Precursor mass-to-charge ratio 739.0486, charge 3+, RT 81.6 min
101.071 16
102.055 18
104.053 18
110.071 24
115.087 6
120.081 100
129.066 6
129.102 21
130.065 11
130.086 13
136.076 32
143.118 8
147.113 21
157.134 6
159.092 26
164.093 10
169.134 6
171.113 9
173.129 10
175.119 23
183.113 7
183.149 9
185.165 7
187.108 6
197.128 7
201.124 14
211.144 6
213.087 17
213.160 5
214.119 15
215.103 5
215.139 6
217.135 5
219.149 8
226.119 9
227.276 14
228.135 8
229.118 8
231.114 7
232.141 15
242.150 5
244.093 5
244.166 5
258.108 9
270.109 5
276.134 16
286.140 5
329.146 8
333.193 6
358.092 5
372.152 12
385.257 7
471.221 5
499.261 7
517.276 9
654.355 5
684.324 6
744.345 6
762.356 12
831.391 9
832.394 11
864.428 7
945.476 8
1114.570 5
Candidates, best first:
1. GAFVDLGGVDGLLHITDMAWK [0.85]
Modified residues: none | Theoretical neutral mass: 2214.1143 Da | Error: +4.4 ppm | Matched intensity: 43% | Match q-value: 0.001 | Neutral mass: 2214.124 Da | Order taken from the database: G1-A2, V4-L12, L13-H14, I15-A19
Explained peaks: 120.08 (Imm-F); 159.09 (Imm-W); 110.07 (Imm-H); 129.10 (y1-H2O); 147.11 (y1); 104.05 (Imm-M); 276.13 (b3); 101.07 (a2); 214.12 (GGV internal); 130.09 (y1-NH3); 228.14 (LGG internal); 329.15 (GGVD internal); 864.43 (y7); 333.19 (y2); 129.07 (b2); 1114.57 (y9); 286.14 (DLG internal)

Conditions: Enzyme: trypsin. The fragmentation method was HCD.